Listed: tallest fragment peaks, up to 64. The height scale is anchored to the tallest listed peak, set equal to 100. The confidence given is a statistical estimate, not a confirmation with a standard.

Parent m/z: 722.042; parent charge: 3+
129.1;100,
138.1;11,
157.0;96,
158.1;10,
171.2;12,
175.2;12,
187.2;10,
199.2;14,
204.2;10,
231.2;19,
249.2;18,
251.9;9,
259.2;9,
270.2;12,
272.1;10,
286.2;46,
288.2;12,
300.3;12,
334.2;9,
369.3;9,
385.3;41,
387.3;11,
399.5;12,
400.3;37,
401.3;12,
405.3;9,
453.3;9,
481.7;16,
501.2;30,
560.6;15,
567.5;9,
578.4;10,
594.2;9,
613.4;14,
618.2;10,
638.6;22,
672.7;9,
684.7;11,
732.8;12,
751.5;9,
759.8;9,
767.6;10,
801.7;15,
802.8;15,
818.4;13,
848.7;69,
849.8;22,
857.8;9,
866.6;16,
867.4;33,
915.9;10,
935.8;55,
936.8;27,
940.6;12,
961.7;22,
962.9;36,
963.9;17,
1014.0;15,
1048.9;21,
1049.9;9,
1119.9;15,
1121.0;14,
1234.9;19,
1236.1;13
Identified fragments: 175.2 (y1+ +R); 400.3 (y3+ +PQ); 501.2 (y4+ +T); 638.6 (y5+ +H); 751.5 (y6+ +I); 848.7 (y7+ +P); 935.8 (y8+ +S); 1048.9 (y9+ +L); 1119.9 (y10+ +A); 560.6 (y10++); 1234.9 (y11+ +D); 618.2 (y11++); 767.6 (y14++ +ADL); 818.4 (y15++ +T); 866.6 (y16++ +P); 578.4 (y16+++); 286.2 (b3+ +GVE); 129.1 (a2+); 401.3 (y3+ isotope); 849.8 (y7+ isotope); 936.8 (y8+ isotope); 1049.9 (y9+ isotope)
Peptide matches:
* GVEFPTADLDALSPIHTPQR, probability 0.99
Intensity explained: 47%
Bonds covered: 14 of 19
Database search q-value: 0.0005
Measured neutral mass: 2163.104 Da

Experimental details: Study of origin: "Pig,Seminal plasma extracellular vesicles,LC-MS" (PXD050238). The sample derives from Sus scrofa domesticus. Recorded for this sample: strain: Yorkshire; material: seminal plasma extracellular vesicles; extract: ultracentrifugation-isolated vesicles, urea lysis, FASP trypsin digest. Peptides were produced with trypsin as the protease. Note that the data were acquired on Orbitrap Fusion with HCD fragmentation. The fragment scans are low resolution (about ±0.5 m/z).